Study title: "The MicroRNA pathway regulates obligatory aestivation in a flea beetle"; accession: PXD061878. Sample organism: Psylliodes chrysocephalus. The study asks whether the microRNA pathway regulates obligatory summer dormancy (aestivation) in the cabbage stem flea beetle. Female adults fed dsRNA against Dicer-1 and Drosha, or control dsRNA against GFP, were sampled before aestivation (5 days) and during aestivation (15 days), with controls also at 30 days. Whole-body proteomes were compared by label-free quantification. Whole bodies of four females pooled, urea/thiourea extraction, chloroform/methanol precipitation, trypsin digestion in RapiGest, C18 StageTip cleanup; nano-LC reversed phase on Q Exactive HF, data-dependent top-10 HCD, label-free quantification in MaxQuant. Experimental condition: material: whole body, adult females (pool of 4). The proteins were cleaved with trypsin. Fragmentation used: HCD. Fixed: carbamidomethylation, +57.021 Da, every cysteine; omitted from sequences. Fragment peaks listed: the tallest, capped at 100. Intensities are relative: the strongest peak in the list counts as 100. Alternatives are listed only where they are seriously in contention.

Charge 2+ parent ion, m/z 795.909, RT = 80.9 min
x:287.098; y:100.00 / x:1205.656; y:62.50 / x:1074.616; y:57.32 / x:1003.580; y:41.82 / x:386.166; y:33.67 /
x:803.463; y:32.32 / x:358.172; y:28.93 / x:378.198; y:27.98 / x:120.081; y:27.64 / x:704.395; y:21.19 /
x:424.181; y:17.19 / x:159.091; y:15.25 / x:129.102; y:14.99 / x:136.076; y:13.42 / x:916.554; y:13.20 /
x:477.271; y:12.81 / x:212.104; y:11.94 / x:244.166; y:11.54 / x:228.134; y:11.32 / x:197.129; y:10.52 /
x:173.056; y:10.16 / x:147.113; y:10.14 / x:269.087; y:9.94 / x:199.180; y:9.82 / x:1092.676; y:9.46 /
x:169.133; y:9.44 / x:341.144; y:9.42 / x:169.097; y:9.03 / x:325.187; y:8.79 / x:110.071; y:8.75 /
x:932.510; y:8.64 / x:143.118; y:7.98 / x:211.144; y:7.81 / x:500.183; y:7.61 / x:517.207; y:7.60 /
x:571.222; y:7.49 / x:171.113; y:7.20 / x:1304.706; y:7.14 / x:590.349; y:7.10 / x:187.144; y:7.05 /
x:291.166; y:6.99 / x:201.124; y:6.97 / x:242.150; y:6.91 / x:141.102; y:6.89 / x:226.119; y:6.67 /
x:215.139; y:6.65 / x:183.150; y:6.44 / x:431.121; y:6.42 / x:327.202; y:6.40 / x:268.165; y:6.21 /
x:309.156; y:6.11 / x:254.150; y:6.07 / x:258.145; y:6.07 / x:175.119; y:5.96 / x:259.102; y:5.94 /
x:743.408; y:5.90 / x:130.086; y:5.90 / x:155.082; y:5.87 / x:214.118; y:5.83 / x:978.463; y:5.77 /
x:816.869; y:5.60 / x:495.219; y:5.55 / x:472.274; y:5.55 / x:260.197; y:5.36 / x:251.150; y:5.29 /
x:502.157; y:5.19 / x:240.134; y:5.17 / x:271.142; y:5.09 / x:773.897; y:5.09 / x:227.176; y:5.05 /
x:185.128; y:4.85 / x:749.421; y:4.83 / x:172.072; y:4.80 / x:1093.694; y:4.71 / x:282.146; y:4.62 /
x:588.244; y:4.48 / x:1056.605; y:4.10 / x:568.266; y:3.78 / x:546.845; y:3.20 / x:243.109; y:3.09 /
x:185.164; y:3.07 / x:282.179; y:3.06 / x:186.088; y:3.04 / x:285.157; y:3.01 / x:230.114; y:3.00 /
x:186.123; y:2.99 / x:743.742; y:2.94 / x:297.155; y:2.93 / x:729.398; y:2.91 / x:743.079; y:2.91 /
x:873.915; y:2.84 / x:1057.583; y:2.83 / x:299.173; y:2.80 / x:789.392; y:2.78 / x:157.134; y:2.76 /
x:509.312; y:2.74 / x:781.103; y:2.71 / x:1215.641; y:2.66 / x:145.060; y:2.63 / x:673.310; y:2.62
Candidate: DGNVMASIVNLVSGSK
Posterior probability: 99%
Lower-ranked matches: none found
Molecular formula: C66H115N19O24S
Intensity explained: 58%
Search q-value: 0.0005
Protein match: Glucosidase II subunit alpha (PSYICH_LOCUS15423, A0A9P0GMK9)
Protein's organism: Psylliodes chrysocephalus
Matched peaks: 129.102 y1-H2O | 130.086 y1-NH3 | 145.060 a2 | 147.113 y1 | 172.072 int GN | 173.056 b2 | 186.123 int NV-CO | 201.124 int SI | 214.118 int NV | 228.134 int NL | 259.102 a3 | 269.087 b3-H2O | 271.142 int GNV | 287.098 b3 | 291.166 y3 | 327.202 int IVN | 358.172 a4 | 378.198 y4 | 386.166 b4 | 477.271 y5 | 500.183 b5-NH3 | 517.207 b5 | 571.222 b6-NH3 | 588.244 b6 | 590.349 y6 | 704.395 y7 | 729.398 y15-H2O²⁺ | 803.463 y8 | 916.554 y9 | 1003.580 y10 | 1056.605 y11-H2O | 1057.583 y11-NH3 | 1074.616 y11 | 1205.656 y12